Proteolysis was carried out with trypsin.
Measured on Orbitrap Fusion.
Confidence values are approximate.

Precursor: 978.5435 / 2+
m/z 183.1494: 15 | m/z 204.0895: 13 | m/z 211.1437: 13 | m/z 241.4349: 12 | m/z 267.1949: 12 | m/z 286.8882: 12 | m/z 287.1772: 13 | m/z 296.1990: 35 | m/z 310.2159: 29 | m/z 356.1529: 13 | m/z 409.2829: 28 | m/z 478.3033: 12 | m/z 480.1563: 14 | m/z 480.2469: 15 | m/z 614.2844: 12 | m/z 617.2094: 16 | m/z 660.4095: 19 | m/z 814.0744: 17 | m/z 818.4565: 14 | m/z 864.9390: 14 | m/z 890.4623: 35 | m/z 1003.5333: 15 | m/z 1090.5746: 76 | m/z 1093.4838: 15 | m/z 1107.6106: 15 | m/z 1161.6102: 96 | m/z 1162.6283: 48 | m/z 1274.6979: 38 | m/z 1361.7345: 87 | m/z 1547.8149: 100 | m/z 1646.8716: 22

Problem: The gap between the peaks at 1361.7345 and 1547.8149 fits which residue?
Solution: Observed difference: 186.0804. Matching residue: tryptophan (W). Residue mass: 186.0793.

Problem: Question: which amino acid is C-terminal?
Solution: Arginine, symbol R.

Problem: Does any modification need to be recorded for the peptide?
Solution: Modifications to report: none.

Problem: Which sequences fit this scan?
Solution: LPVVWSIASLDDTSALLR, high, 99%

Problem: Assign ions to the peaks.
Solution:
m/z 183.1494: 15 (a2) | m/z 204.0895: 13 (unassigned) | m/z 211.1437: 13 (b2) | m/z 241.4349: 12 (unassigned) | m/z 267.1949: 12 (unassigned) | m/z 286.8882: 12 (unassigned) | m/z 287.1772: 13 (unassigned) | m/z 296.1990: 35 (int PVV) | m/z 310.2159: 29 (b3) | m/z 356.1529: 13 (unassigned) | m/z 409.2829: 28 (b4) | m/z 478.3033: 12 (unassigned) | m/z 480.1563: 14 (unassigned) | m/z 480.2469: 15 (unassigned) | m/z 614.2844: 12 (unassigned) | m/z 617.2094: 16 (unassigned) | m/z 660.4095: 19 (y6) | m/z 814.0744: 17 (unassigned) | m/z 818.4565: 14 (unassigned) | m/z 864.9390: 14 (unassigned) | m/z 890.4623: 35 (y8) | m/z 1003.5333: 15 (y9) | m/z 1090.5746: 76 (y10) | m/z 1093.4838: 15 (unassigned) | m/z 1107.6106: 15 (unassigned) | m/z 1161.6102: 96 (y11) | m/z 1162.6283: 48 (unassigned) | m/z 1274.6979: 38 (y12) | m/z 1361.7345: 87 (y13) | m/z 1547.8149: 100 (y14) | m/z 1646.8716: 22 (y15)

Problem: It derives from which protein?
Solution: Desmoglein 3 (DSG3, A0A8D1Z3H4), residues 536 to 553 (shared; other genes: 1).

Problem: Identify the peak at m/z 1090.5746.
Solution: It is y10 at m/z 1090.5746: the last 10 residues (SLDDTSALLR), charge 1+.

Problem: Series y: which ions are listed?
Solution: y6, y8, y9, y10, y11, y12, y13, y14 and y15.

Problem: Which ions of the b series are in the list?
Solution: b2, b3 and b4.